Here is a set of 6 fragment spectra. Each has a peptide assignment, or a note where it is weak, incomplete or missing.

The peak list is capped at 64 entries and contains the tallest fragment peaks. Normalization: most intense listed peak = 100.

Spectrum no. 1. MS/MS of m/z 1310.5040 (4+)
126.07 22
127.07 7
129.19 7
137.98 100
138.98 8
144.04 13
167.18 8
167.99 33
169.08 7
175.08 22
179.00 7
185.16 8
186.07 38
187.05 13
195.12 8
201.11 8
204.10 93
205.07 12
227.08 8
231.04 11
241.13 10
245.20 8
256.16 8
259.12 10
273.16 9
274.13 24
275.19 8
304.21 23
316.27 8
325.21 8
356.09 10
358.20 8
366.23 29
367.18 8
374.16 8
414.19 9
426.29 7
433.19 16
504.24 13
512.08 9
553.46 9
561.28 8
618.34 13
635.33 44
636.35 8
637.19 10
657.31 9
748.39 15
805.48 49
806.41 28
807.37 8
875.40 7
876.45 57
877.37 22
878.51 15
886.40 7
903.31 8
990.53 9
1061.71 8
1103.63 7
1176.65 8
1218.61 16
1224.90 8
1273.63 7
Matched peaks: none made
Possible sequences: unknown

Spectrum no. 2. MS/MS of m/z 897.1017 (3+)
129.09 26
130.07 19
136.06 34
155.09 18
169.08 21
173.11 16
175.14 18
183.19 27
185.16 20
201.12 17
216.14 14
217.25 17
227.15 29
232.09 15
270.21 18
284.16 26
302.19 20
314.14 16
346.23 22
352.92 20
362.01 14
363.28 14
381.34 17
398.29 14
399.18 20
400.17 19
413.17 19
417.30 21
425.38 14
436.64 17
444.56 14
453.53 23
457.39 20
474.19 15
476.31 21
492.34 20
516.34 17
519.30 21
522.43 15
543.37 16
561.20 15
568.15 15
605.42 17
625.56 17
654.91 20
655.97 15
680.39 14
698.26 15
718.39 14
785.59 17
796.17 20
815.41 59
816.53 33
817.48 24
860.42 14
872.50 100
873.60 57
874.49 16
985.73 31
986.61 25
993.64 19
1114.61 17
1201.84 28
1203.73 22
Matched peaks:
169.08,b2-NH3
175.14,y1
232.09,y2
346.23,y3-NH3
363.28,y3
398.29,b7++
457.39,b9-H3PO4++
476.31,y4
605.42,y5
718.39,y6
815.41,y7
816.53,y7 isotope
872.50,y8
873.60,y8 isotope
985.73,y9
1114.61,y10
1201.84,y11
Possible sequences: {"KGS(ph)LSIEDTFESISELGPLELMGR picked at isotope +1": "uncertain", "KGSLS(ph)IEDTFESISELGPLELMGR picked at isotope +1": "uncertain", "KGSLSIEDTFES(ph)ISELGPLELMGR picked at isotope +1": "outside chance", "KGSLSIEDT(ph)FESISELGPLELMGR picked at isotope +1": "outside chance"}

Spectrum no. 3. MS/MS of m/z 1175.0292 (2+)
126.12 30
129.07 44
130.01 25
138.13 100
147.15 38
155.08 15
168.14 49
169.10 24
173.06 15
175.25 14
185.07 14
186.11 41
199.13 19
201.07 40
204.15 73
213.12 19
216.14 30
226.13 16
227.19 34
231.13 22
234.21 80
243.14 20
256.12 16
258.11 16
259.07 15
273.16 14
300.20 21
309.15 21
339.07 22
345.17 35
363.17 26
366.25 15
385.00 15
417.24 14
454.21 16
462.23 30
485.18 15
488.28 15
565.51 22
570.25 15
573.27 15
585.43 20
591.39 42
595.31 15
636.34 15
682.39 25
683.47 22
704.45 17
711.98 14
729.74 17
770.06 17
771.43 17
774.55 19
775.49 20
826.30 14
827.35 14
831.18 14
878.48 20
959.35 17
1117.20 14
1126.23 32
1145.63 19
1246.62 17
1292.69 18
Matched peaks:
129.07,y1-H2O
147.15,y1
216.14,y2-H2O
231.13,a2
234.21,y2
259.07,b2
345.17,y3-H2O
363.17,y3
462.23,y4
573.27,a6 or y5-H2O
591.39,y5
704.45,y6
775.49,y7
1126.23,parent-H3PO4++
1145.63,y11
1246.62,y12
Possible sequences: {"EESTGPSPT(ph)HTGELAAIEVESK": "outside chance", "EESTGPS(ph)PTHTGELAAIEVESK": "outside chance", "EES(ph)TGPSPTHTGELAAIEVESK": "outside chance", "EEST(ph)GPSPTHTGELAAIEVESK": "outside chance"}

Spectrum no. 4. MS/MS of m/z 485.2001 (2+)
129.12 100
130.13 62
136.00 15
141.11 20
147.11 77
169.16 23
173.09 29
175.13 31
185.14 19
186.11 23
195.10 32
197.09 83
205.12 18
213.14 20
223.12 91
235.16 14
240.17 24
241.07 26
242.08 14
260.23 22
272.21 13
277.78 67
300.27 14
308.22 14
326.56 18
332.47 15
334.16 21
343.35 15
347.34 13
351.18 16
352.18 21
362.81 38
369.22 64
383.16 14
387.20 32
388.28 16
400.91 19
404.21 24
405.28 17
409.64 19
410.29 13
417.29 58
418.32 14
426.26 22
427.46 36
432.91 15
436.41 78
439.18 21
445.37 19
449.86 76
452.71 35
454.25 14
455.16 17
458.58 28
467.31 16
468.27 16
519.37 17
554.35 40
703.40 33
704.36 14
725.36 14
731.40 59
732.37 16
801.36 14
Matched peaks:
129.12,y1-H2O
141.11,a2
147.11,y1
169.16,b2
260.23,y2
308.22,a3
347.34,y3
404.21,y4
436.41,parent-H3PO4++
449.86,y8++
468.27,b5-H3PO4
519.37,y5
703.40,y7-H3PO4
704.36,y7-H3PO4 isotope
725.36,b8-H3PO4
801.36,y7
Possible sequences: {"APS(ph)DDGSLK": "secure"}

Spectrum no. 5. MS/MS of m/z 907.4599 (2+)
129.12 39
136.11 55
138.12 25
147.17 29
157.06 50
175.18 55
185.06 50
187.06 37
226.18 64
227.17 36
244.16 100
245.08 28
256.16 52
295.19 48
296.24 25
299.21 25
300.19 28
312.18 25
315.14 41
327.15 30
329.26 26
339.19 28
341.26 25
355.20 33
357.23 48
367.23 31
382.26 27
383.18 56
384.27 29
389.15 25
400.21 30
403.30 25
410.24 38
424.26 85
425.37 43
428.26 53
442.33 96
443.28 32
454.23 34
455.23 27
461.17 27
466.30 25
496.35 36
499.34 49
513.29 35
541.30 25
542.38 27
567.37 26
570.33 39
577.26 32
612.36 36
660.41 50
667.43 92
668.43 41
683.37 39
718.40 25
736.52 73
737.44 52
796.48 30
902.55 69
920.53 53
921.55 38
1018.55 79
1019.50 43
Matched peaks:
129.12,y1-H2O
147.17,y1
185.06,b2
226.18,y2-H2O
244.16,y2
299.21,b4
410.24,b5-H2O
428.26,b5
442.33,y4
443.28,y4 isotope
541.30,b6
570.33,y5
612.36,b7
667.43,y6
668.43,y6 isotope
683.37,b8
736.52,y7-H3PO4
796.48,b9
920.53,y9-H3PO4
921.55,y9-H3PO4 isotope
1018.55,y9
1019.50,y9 isotope
Possible sequences: {"ALGGELAAIPSS(ph)PQPTPK": "probable", "ALGGELAAIPS(ph)SPQPTPK": "outside chance"}

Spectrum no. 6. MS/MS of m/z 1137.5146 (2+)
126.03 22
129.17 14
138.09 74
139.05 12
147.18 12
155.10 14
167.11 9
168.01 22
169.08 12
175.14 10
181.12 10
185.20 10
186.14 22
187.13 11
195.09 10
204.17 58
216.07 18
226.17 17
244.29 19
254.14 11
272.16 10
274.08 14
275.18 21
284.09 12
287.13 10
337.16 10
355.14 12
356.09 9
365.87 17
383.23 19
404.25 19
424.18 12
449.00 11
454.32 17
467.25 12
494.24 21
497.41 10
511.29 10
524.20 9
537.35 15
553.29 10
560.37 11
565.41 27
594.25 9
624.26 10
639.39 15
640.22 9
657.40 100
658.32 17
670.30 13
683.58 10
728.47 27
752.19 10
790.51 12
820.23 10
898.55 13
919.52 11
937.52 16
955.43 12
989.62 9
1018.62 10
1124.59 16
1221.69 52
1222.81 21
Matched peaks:
129.17,y1-H2O
147.18,y1
186.14,y2-H2O
204.17,y2
216.07,b2
275.18,y3
404.25,y4
560.37,y6
639.39,y7-H2O
657.40,y7
658.32,y7 isotope
670.30,b8-H2O
728.47,y8
898.55,y10
955.43,b11-H3PO4
1124.59,y12
1221.69,y13
1222.81,y13 isotope
Possible sequences: {"SQGGGDSVS(ph)PTPPEGLAPGVEAGK": "uncertain", "SQGGGDSVSPT(ph)PPEGLAPGVEAGK": "outside chance", "S(ph)QGGGDSVSPTPPEGLAPGVEAGK": "outside chance", "SQGGGDS(ph)VSPTPPEGLAPGVEAGK": "outside chance"}

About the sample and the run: Sample species: Mus musculus. The mass spectrometer was Orbitrap Fusion Lumos. Fragment masses are of low resolution, good to about 0.5 m/z.